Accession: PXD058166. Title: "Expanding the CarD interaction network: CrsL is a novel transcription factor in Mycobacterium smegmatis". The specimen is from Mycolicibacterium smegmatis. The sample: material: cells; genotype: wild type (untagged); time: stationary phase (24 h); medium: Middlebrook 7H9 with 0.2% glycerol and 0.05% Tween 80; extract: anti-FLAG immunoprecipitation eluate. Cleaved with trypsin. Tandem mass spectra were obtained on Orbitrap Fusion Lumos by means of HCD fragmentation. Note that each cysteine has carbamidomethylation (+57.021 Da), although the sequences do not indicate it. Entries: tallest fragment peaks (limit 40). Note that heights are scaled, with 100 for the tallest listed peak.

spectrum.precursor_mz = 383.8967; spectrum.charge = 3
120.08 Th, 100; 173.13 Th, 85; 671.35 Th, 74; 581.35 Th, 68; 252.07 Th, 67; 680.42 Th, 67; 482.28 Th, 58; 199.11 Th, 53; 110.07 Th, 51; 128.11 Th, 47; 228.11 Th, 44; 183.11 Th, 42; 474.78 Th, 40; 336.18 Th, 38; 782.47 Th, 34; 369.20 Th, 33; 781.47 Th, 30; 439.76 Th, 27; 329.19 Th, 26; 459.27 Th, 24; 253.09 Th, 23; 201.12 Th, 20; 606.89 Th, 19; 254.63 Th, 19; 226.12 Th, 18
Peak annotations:
173.13 → a2+
581.35 → y5+
680.42 → y6+
482.28 → y4+
199.11 → internal PT
110.07 → Imm-H
183.11 → b2-H2O+
369.20 → y3+
781.47 → y7+
439.76 → y8++
201.12 → b2+
Best match: VTAPTVVIHGR (confidence 0.99)
Modified residues: none | Calculated monoisotopic mass: 1148.6666 Da | Precursor error: +1.5 ppm | Bonds covered: 7 of 10 | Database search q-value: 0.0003 | From protein: Hydrolase, alpha/beta fold family protein (MSMEG_1352, A0QS51) | Residues: 243-253 | Neutral mass: 1148.668 Da | Order taken from the database: V1-T2, H9-R11